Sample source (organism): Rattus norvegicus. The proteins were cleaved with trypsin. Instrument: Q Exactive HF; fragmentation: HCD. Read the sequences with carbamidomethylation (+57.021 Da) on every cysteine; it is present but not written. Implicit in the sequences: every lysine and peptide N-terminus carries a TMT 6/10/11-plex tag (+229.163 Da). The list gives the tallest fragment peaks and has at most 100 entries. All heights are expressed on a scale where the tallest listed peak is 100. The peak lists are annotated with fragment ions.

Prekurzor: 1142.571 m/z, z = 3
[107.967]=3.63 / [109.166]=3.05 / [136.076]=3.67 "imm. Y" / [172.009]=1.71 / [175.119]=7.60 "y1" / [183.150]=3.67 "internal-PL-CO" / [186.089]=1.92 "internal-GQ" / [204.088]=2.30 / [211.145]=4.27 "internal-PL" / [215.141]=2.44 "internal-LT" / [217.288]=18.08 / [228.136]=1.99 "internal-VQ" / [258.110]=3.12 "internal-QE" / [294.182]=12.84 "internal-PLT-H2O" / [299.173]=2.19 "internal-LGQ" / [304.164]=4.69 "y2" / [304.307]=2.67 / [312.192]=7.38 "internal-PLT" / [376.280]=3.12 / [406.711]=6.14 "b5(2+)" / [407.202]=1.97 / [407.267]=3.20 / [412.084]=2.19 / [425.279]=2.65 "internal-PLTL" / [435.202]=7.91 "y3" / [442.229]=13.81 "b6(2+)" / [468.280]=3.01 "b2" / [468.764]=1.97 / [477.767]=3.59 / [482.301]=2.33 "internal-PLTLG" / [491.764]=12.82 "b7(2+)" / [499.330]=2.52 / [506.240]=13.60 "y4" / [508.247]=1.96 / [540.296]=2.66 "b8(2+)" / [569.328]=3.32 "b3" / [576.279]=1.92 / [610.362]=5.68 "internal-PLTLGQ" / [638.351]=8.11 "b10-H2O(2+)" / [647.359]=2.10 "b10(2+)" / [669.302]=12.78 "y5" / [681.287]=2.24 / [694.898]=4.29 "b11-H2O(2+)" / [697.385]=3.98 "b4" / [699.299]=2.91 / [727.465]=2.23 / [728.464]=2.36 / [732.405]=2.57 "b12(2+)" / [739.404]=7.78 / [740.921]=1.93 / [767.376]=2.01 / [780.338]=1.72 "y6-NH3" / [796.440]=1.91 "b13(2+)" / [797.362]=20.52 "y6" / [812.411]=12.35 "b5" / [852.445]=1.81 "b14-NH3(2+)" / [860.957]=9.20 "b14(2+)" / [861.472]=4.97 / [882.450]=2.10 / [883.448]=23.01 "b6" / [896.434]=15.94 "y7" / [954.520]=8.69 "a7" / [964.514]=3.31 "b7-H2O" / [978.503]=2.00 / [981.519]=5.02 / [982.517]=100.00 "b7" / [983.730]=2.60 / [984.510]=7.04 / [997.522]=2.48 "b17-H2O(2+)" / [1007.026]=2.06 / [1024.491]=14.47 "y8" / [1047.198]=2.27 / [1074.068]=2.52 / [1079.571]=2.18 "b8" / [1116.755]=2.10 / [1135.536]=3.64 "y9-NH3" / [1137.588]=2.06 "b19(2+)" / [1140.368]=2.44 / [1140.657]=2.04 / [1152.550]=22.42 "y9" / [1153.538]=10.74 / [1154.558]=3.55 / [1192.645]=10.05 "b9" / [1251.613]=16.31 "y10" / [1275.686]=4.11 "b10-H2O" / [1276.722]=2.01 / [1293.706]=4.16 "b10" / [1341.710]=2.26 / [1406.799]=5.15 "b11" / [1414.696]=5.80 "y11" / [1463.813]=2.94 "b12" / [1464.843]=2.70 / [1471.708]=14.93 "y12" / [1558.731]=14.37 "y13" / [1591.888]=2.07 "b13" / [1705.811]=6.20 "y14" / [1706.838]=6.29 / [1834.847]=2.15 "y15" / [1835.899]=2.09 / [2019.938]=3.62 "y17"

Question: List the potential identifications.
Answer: THTQDAVPLTLGQEFSGYVQQVQYAMER, 99%

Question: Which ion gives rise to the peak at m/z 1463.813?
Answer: m/z 1463.813 is labelled b12, which refers to the first 12 residues (THTQDAVPLTLG), charge 1+.